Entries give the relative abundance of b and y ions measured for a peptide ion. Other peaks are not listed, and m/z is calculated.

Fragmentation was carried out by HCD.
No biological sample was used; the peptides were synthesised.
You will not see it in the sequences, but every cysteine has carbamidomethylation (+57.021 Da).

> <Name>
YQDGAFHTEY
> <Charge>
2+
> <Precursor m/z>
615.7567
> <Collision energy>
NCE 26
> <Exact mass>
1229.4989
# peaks
182.08	0.180 y1
292.13	1.000 b2
311.12	0.020 y2
407.16	0.200 b3
410.17	0.010 b7^2+
412.17	0.040 y3
460.70	0.020 b8^2+
464.18	0.010 b4
525.22	0.340 b9^2+
534.23	0.140 y9^2+
535.21	0.020 b5
549.23	0.180 y4
696.30	0.100 y5
767.34	0.040 y6
819.34	0.030 b7
824.36	0.190 y7
920.39	0.030 b8
939.38	0.850 y8
1049.43	0.070 b9
1067.44	0.060 y9

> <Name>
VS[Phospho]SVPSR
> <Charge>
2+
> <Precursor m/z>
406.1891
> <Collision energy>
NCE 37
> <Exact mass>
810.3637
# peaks
175.12	0.480 y1
262.15	0.080 y2
359.20	1.000 y3
458.27	0.110 y4
545.30	0.230 y5

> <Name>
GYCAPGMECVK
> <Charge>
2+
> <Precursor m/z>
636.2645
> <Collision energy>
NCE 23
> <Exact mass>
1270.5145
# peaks
147.11	0.030 y1
221.09	0.050 b2
381.12	0.330 b3
406.21	0.020 y3
410.69	0.070 y7^2+
452.16	0.170 b4
526.22	0.300 y9^2+
535.25	0.020 y4
549.21	0.010 b5
723.32	0.050 y6
737.27	0.010 b7
820.37	1.000 y7
891.41	0.290 y8
1051.44	0.100 y9
1125.42	0.020 b10

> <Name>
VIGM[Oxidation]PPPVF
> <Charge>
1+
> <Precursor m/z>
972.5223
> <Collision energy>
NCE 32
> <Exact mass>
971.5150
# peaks
213.16	0.010 b2
265.15	0.010 y2
270.18	0.080 b3
362.21	0.110 y3
417.22	0.050 b4
459.26	0.490 y4
514.27	0.030 b5
556.31	1.000 y5
611.32	0.020 b6